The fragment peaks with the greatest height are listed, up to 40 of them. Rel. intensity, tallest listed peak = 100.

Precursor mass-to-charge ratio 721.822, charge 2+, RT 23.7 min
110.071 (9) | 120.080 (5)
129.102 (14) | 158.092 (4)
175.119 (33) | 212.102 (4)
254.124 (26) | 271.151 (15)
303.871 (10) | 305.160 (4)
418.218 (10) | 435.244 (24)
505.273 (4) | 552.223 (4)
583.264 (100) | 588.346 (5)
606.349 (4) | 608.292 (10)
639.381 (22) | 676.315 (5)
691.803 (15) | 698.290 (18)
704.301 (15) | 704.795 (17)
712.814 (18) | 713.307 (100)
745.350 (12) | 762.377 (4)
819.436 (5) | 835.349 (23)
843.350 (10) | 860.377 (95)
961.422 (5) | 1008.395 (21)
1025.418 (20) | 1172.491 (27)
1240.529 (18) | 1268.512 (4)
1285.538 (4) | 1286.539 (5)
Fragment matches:
y1 +R	175.119
y4 +TC(+57.02)F	583.264
y5 +D	698.290
y6 +H	835.349
y7 +W(+3.99)	1025.418
y8 +F	1172.491
b2 +NR	271.151
b3 +F	418.218
b4 +W(+3.99)	608.292
b5 +H	745.350
b6 +D	860.377
b7 +T	961.422
b9 +C(+57.02)F	1268.512
y1-17	158.092
y2-17	305.160
y7-17	1008.395
b2-17	254.124
b6-17	843.350
b8-18^2	552.223
a9	1240.529
precursor-18^2	712.814
precursor-17^2	713.307
immonium H	110.071
immonium F	120.080
Suggested sequence: NRFW(+3.99)HDTC(+57.02)FR - 0.90
Mods: oxidation to kynurenine on W4 and carbamidomethylation on C8; Calculated monoisotopic mass: 1441.6310 Da; From protein: Four and a half LIM domains protein 1 (FHL1, Q13642); Protein positions: 58-67; Organism: Homo sapiens; Precursor neutral mass: 1441.629 Da; Residues the ladder does not order: N1-R2, C8-F9

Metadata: Sample: Homo sapiens. Recorded for this sample: material: right atrium biopsy; clinical group: mitral valve regurgitation; fraction: 12. The enzyme used for digestion was trypsin. Recorded with HCD fragmentation (instrument: Q Exactive).